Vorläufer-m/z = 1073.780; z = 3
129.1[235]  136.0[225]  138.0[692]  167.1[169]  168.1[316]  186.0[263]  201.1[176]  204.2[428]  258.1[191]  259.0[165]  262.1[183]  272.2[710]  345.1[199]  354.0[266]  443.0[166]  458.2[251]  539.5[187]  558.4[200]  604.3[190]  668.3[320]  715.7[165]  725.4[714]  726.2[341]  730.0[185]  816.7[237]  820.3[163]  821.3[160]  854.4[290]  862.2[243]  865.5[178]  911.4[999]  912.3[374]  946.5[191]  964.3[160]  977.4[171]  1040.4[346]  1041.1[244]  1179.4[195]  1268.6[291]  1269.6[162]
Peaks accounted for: nothing assigned
Leading candidate: unknown
Precursor neutral mass: 3218.318 Da

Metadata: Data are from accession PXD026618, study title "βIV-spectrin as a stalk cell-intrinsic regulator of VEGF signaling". Sample: Mus musculus. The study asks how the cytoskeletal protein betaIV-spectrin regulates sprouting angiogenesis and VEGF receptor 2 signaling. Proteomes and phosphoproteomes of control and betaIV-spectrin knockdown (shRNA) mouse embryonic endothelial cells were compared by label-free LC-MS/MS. Sample details: material: endothelial cells; extract: phosphopeptide enrichment, Fe-NTA. The experiment used Orbitrap Fusion Lumos as its mass spectrometer. The fragment scans are low resolution (about ±0.5 m/z).